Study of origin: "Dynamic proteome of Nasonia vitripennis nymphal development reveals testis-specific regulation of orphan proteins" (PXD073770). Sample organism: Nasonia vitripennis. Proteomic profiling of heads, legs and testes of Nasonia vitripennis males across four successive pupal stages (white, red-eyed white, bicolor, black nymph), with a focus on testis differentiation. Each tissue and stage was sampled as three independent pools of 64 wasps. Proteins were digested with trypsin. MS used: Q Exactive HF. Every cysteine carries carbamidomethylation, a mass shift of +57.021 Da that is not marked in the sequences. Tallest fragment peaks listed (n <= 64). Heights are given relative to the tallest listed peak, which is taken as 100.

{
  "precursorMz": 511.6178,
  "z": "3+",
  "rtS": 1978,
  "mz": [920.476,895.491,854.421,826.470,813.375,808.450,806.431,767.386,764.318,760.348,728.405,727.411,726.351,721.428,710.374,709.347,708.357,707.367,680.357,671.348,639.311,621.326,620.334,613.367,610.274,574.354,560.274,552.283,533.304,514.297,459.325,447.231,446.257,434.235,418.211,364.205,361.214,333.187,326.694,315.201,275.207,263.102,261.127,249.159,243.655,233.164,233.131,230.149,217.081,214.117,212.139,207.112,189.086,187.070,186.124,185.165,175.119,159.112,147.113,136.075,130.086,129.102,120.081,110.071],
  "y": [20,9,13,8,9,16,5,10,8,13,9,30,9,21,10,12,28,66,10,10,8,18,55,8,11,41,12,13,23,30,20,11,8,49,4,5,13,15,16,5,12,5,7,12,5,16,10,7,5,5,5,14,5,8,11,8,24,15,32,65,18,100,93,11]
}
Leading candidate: TKGNIVNVSSVTGTR [0.99]
Modifications: none; Chemical formula: C63H113N21O23; Calculated monoisotopic mass: 1531.8318 Da; Error: -0.2 ppm; Cleavages seen: 10 of 14; Measured neutral mass: 1531.832 Da; Residues the ladder does not order: T1-K2, G3-I5, G13-T14
Explained peaks: 175.119: y1+, 212.139: b2-H2O+, 230.149: b2+, 333.187: y3+, 364.205: b7++, 434.235: y4+, 514.297: b5+, 533.304: y5+, 613.367: b6+, 620.334: y6+, 671.348: b14-NH3++, 707.367: y7+, 710.374: b7-NH3+, 727.411: b7+, 806.431: y8+, 826.470: b8+, 895.491: b9-H2O+, 920.476: y9+
Apparently also in the isolation window: KM[+15.9949]LYSSSFDALKK/3 at m/z 511.93, with 147.113: y1+, 275.207: y2+, 459.325: y4+, 552.283: b4+, 574.354: y5+, 639.311: b5+, 721.428: y6+, 726.351: b6+, 808.450: y7+, 813.375: b7+